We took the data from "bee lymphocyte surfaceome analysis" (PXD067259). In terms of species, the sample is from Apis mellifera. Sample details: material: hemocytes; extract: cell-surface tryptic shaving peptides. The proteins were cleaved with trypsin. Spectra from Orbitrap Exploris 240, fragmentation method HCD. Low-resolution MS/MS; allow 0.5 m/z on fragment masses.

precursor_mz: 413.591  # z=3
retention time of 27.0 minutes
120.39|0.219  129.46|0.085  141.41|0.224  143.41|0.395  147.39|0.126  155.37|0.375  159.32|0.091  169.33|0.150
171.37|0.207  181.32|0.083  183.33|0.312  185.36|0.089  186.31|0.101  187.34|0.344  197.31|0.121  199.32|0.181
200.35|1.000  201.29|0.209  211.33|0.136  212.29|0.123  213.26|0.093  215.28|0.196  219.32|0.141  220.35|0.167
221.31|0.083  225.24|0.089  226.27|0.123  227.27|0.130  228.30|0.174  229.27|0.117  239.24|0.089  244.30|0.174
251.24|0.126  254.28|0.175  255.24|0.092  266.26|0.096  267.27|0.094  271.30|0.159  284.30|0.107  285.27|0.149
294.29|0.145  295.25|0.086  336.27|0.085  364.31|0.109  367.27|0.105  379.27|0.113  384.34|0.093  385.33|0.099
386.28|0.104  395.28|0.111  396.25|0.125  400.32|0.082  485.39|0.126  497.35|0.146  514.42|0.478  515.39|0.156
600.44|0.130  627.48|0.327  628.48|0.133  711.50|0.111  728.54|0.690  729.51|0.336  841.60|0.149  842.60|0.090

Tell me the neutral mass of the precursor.
1237.751 Da, obtained as 3 × (m/z − 1.00728).

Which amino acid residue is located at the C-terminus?
It is lysine (K).

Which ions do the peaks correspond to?
244.30 y2+ +PK; 400.32 y3+ +R; 514.42 y4+ +N; 627.48 y5+ +L; 728.54 y6+ +T; 841.60 y7+ +I; 228.30 b2+ +NI; 285.27 b3+ +G; 143.41 b3++; 226.27 y2-H2O+; 227.27 y2-NH3+; 200.35 a2+; 515.39 y4+ isotope; 628.48 y5+ isotope; 729.51 y6+ isotope; 842.60 y7+ isotope

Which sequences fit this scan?
NIGLITLNRPK (near certain)

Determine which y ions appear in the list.
y2, y3, y4, y5, y6 and y7.

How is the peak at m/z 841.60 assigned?
The identity of the m/z 841.60 peak is y7+: the last 7 residues (ITLNRPK), charge 1+.

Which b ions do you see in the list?
b2 and b3.

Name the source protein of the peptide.
Probable enoyl-CoA hydratase, mitochondrial (409150, A0A7M7G0I9), residues 52 to 62.